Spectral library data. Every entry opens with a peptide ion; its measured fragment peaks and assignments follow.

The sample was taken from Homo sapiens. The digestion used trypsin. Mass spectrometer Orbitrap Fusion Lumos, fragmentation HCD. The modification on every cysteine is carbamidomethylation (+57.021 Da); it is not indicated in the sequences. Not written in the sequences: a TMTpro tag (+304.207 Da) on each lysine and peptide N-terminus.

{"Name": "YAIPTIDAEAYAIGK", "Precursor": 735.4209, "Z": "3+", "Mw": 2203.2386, "x": [136.076, 159.076, 171.113, 178.400, 178.403, 178.410, 181.097, 187.071, 199.108, 201.087, 207.113, 230.170, 233.180, 235.108, 272.124, 294.181, 300.156, 305.214, 316.114, 387.151, 388.288, 409.208, 416.748, 425.753, 427.219, 429.198, 451.320, 459.293, 468.278, 473.290, 480.245, 482.295, 498.256, 507.337, 508.342, 530.804, 539.315, 539.809, 566.322, 575.328, 609.288, 621.425, 624.404, 627.298, 631.345, 639.849, 640.351, 651.396, 652.399, 675.367, 692.462, 698.335, 832.488, 850.499, 855.525, 926.562, 945.571, 963.582, 1078.608, 1149.643, 1278.689, 1349.723, 1350.726, 1821.753], "I": [8, 3, 1, 1, 4, 34, 3, 3, 3, 6, 4, 2, 1, 2, 2, 2, 2, 3, 6, 2, 2, 2, 2, 4, 38, 2, 12, 2, 4, 9, 2, 4, 8, 2, 59, 3, 13, 8, 2, 11, 2, 27, 3, 10, 1, 3, 4, 3, 100, 2, 16, 3, 8, 11, 8, 3, 2, 9, 7, 2, 2, 2, 3, 1], "ion": ["imm Y", "int. DA-28", "int. IG", "", "", "", "int. PT-18", "int. DA", "int. PT", "int. AE", "int. AY-28", "", "", "int. AY", "int. AEA", "", "int. IDA", "cleaved tag", "int. DAE", "int. DAEA", "", "", "", "", "int. PTID", "int. IDAE", "y1", "", "b1", "", "", "", "int. PTIDA", "", "y2", "", "b2", "", "", "", "", "y3", "a3", "int. PTIDAE", "", "", "", "", "b3", "", "y4", "", "b5-18", "b5", "y5", "y6", "b6-18", "b6", "b7", "b8", "b9", "b10", "b10 isotope", ""]}
Confidence: confident, 99%

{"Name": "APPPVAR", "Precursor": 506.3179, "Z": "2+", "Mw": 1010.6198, "x": [114.066, 157.108, 158.093, 175.119, 178.409, 186.124, 195.113, 229.130, 230.170, 233.180, 237.156, 246.156, 268.166, 285.682, 294.181, 304.230, 305.215, 318.695, 323.225, 334.209, 348.257, 363.239, 365.218, 376.252, 382.245, 383.229, 391.234, 425.251, 434.276, 442.277, 462.271, 473.305, 479.298, 480.282, 497.311, 522.303, 539.330, 576.350, 602.330, 618.372, 619.356, 636.383, 682.398, 707.419, 764.440, 766.478, 779.454, 782.463, 832.469, 833.465, 836.473, 837.477, 839.483, 849.493, 850.491, 851.490, 854.501, 855.504, 856.508, 878.485, 879.486, 881.492, 882.495, 885.506], "I": [2, 2, 5, 40, 21, 2, 2, 8, 7, 3, 9, 4, 2, 17, 2, 2, 9, 2, 3, 6, 16, 5, 3, 82, 3, 3, 12, 4, 4, 4, 16, 18, 9, 7, 2, 11, 8, 13, 4, 2, 39, 83, 2, 7, 2, 5, 5, 11, 2, 8, 3, 4, 8, 26, 85, 100, 58, 66, 94, 3, 5, 5, 5, 5], "ion": ["", "y1-18", "y1-17", "y1", "", "", "", "y2-17", "", "", "", "y2", "int. PVA", "", "int. PPV", "", "cleaved tag", "y6^2+", "", "", "a1", "", "int. PPVA", "b1", "", "", "int. PPPV", "y4-17", "", "y4", "int. PPPVA", "b2", "", "", "prec-18^2+", "y5-17", "y5", "", "", "", "y6-17", "y6", "", "", "", "b5", "", "", "", "", "", "", "", "", "", "", "", "", "", "", "", "", "", ""]}
Confidence: probable, 95%

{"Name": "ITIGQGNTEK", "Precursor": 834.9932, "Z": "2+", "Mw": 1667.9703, "x": [168.204, 173.149, 178.406, 178.412, 178.416, 230.170, 232.177, 233.180, 305.214, 388.287, 390.304, 418.299, 451.320, 475.320, 501.336, 519.346, 580.362, 604.435, 614.419, 632.431, 681.411, 689.452, 789.515, 795.453, 802.964, 817.510, 825.987, 826.481, 852.475, 874.531, 877.417, 883.435, 960.580, 963.505, 980.534, 988.574, 1020.527, 1037.554, 1089.622, 1097.563, 1150.639, 1218.665, 1233.677, 1234.660, 1236.677, 1251.687, 1284.697, 1364.772, 1436.808, 1437.808, 1439.813, 1448.800, 1489.829, 1490.825, 1493.829, 1494.835, 1495.840, 1496.839, 1506.851, 1507.843, 1508.842, 1511.852, 1512.856, 1513.858], "I": [4, 4, 100, 42, 5, 30, 8, 13, 37, 7, 34, 89, 52, 6, 9, 56, 23, 13, 15, 38, 22, 18, 7, 12, 6, 24, 16, 40, 46, 11, 4, 4, 4, 5, 13, 20, 9, 94, 9, 4, 31, 24, 7, 6, 6, 73, 4, 17, 8, 8, 16, 4, 6, 15, 7, 8, 16, 17, 23, 62, 92, 48, 56, 95], "ion": ["", "", "", "", "", "", "", "", "cleaved tag", "", "a1", "b1", "y1", "", "b2-18", "b2", "y2", "a3", "b3-18", "b3", "y3", "b4", "a5", "y4", "", "b5", "prec-18^2+", "prec-17^2+", "y5", "b6", "", "", "a7", "y6-17", "y6", "b7", "y7-17", "y7", "b8", "", "y8", "b9", "y9-18", "y9-17", "", "y9", "", "", "", "", "", "", "", "", "", "", "", "", "", "", "", "", "", ""]}
Confidence: confident, 99%